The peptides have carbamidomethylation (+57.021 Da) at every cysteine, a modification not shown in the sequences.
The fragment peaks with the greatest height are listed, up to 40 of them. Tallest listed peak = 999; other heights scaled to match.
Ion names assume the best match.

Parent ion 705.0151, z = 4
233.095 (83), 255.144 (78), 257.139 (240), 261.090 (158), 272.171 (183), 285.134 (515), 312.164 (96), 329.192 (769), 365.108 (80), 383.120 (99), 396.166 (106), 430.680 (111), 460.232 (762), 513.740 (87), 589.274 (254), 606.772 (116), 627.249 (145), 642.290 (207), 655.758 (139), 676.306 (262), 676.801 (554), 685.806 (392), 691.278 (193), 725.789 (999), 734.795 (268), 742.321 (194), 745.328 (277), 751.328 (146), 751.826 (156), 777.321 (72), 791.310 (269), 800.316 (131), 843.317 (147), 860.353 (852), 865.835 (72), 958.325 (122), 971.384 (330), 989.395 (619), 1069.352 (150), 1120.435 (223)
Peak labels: 272.171 y2+, 329.192 y3+, 460.232 y4+, 589.274 y5+, 676.306 y6+, 958.325 y8+, 285.134 b2+, 627.249 b11++, 655.758 b12++, 691.278 b13++, 734.795 b14++, 800.316 b15++, 865.835 b16++, 255.144 y2-NH3+, 312.164 y3-NH3+, 745.328 y7-H3PO4+, 860.353 y8-H3PO4+, 430.680 y8-H3PO4++, 989.395 y9-H3PO4+, 1069.352 y9-H2O+, 1120.435 y10-H3PO4+, 396.166 b3-H2O+, 513.740 b10-H3PO4++, 606.772 b12-H3PO4++, 642.290 b13-H3PO4++, 685.806 b14-H3PO4++, 725.789 b14-H2O++, 751.328 b15-H3PO4++, 791.310 b15-H2O++, 257.139 a2+, 233.095 int(ME-CO), 261.090 int(ME), 751.826 b15-H3PO4++ M+1
Top candidate: HFES[+79.9663]TGRASAEGASMMEDS[+79.9663]SEMGPR (prob. 45%); HFESTGRAS[+79.9663]AEGASMMEDS[+79.9663]SEMGPR (prob. 40%); HFEST[+79.9663]GRASAEGASMMEDS[+79.9663]SEMGPR (prob. 15%)

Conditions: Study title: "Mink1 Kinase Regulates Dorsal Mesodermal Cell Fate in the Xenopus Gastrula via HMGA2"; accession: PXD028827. Sample species: Xenopus tropicalis. Sample details: material: whole embryo lysate, soluble fraction; genotype: wild type; treatment: uninjected control; time: stage 10. What were the spectra measured on? LTQ Orbitrap Elite.